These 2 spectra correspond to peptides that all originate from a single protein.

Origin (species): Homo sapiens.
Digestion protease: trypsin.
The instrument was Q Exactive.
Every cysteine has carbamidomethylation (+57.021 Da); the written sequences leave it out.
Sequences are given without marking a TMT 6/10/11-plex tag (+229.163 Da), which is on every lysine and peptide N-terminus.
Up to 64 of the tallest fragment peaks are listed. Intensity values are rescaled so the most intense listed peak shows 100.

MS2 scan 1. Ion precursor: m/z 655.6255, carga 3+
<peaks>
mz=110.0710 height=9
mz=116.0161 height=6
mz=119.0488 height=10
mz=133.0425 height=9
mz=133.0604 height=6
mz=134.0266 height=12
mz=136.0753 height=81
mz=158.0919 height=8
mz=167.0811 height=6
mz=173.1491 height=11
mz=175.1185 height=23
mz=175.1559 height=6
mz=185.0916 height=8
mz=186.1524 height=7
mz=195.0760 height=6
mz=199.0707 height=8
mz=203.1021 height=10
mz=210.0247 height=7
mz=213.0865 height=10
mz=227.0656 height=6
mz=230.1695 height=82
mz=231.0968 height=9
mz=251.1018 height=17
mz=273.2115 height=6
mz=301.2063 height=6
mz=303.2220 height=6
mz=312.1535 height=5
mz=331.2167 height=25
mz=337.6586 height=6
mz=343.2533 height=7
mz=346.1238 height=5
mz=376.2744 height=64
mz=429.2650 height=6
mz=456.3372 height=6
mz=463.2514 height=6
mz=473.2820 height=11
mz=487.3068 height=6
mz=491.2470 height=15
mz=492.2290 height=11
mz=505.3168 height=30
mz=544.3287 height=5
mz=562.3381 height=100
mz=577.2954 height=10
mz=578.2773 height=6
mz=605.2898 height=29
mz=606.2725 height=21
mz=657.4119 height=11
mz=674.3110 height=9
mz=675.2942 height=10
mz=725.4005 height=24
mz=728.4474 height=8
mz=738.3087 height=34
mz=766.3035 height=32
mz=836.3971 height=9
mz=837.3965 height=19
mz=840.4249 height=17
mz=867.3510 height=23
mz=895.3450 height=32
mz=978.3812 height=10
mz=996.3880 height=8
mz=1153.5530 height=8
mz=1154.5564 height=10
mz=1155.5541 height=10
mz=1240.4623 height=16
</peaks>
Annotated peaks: 133.0425: immonium C(cam), 136.0753: immonium Y, 203.1021: int. ET-CO, 213.0865: int. ET-H2O, 230.1695: tag ion, 231.0968: int. ET, 303.2220: a1, 331.2167: b1, 346.1238: int. TED, 376.2744: y1, 463.2514: a2, 487.3068: y2-H2O, 491.2470: b2, 505.3168: y2, 544.3287: y3-H2O, 562.3381: y3, 578.2773: a3, 606.2725: b3, 725.4005: y4, 738.3087: a4, 766.3035: b4, 840.4249: y5, 867.3510: a5, 895.3450: b5, 978.3812: b6-H2O, 996.3880: b6, 1240.4623: b8
Matches:
1. TCN[Deamidated]CETEDYGEK - firm, 99%

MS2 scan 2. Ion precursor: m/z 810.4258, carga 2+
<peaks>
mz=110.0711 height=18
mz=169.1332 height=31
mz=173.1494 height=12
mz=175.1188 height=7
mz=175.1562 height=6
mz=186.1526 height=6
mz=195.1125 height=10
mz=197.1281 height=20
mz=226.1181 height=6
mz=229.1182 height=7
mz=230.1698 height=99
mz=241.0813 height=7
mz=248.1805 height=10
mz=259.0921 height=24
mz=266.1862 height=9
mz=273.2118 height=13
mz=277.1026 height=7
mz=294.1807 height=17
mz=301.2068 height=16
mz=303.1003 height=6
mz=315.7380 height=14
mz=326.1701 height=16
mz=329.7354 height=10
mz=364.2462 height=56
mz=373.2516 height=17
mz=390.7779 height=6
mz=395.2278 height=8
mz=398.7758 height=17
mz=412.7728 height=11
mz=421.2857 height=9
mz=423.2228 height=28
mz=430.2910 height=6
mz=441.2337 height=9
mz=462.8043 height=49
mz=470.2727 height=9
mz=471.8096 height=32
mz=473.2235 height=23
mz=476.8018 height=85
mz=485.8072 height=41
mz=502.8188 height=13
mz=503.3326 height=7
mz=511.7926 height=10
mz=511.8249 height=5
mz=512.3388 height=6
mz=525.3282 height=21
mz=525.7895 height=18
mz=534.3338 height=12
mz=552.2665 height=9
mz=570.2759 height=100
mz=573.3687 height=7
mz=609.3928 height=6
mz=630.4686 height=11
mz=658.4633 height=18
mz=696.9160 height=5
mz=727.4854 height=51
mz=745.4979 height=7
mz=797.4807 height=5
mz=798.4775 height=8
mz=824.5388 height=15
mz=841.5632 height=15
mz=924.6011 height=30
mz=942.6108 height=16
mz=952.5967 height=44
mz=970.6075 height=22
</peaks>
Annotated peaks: 230.1698: tag ion, 259.0921: y2-H2O, 273.2118: a1, 277.1026: y2, 294.1807: int. PPV, 301.2068: b1, 326.1701: int. PVE, 423.2228: int. PPVE, 473.2235: y4, 476.8018: b5-H3PO4++, 525.3282: b6-H3PO4++, 525.7895: b5++, 552.2665: y5-H2O, 570.2759: y5, 630.4686: a2, 658.4633: b2, 727.4854: b3-H3PO4, 824.5388: b4-H3PO4, 952.5967: b5-H3PO4
Matches:
1. AKS[Phospho]PQPPVEE - firm, 99%

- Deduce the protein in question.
  Heterogeneous nuclear ribonucleoprotein U (HNRNPU, Q00839).

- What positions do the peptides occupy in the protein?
  AKSPQPPVEE (269-278), TCNCETEDYGEK (388-399).

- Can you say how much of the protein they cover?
  Covered: 22 of 825 residues = 3%.